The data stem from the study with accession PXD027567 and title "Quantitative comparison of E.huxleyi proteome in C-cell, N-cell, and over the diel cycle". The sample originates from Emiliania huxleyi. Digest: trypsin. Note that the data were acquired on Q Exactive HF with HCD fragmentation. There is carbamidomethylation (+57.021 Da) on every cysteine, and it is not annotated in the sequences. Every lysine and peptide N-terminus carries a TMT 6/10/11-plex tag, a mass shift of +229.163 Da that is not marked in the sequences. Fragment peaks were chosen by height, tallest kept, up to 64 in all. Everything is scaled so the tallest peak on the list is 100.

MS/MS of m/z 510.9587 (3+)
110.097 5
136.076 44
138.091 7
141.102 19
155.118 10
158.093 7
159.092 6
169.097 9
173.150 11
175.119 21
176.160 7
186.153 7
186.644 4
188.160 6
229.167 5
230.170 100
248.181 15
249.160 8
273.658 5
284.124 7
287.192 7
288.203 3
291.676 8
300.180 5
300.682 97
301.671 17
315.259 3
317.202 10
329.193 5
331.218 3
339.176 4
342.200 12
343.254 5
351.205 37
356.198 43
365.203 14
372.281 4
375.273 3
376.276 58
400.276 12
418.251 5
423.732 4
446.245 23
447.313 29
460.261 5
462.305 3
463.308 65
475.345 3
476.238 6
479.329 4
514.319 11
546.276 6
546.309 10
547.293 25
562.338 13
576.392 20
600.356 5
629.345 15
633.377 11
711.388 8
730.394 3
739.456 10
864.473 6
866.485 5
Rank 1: GINDTAPADAK
Certainty: very strong, 99%
Close rivals: none in contention
Mods: only the fixed ones; Formula: C60[13C]8H113N15[15N]2O22; Calculated mass: 1529.8455 Da; Backbone bonds with an ion: 9 of 10; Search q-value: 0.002; Protein: Ubiquitin-activating enzyme E1 C-terminal domain-containing protein (EMIHUDRAFT_425780, R1E3F1); Residues the ladder does not order: A6-P7
Peak annotations: 230.170 whole tag, 287.192 b1, 372.281 a2, 376.276 y1, 400.276 b2, 447.313 y2, 514.319 b3, 562.338 y3, 629.345 b4, 633.377 y4, 730.394 b5